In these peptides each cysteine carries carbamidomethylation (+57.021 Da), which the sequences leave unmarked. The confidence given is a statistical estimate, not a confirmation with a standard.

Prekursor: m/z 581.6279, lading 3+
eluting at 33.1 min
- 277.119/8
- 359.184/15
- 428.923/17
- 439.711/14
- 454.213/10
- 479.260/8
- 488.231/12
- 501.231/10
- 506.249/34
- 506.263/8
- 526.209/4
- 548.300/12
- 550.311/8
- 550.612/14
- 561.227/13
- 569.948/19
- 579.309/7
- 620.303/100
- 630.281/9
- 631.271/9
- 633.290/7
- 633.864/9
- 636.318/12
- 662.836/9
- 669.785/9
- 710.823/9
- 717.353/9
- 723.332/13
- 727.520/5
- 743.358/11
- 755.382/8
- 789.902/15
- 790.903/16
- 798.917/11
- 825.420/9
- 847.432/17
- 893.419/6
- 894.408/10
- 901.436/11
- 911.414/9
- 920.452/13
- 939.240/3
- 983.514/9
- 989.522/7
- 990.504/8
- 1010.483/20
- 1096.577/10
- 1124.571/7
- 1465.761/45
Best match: FESYKVAANLNSGQSK
Assignment confidence: near certain
Lower-ranked matches: none in contention
PTMs: none | Formula: C76H119N21O26 | Calculated mass: 1741.8635 Da | Error: -0.9 ppm | Matched intensity: 32% | Bonds covered: 9 of 15 | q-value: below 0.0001 | Protein's organism: Flavobacterium johnsoniae | Observed mass: 1741.862 Da
Assignments: y5 = 506.263 | y6 = 620.303 | y8 = 847.432 | y10 = 989.522 | b2 = 277.119 | b7 = 825.420 | b9 = 1010.483 | b12^2 = 662.836 | b14^2 = 755.382 | y9-17 = 901.436 | y15-17^2 = 789.902

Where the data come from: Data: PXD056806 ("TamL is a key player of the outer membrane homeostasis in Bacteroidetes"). Organism of origin: Flavobacterium johnsoniae. Digested with trypsin. Analysis was carried out on timsTOF Pro.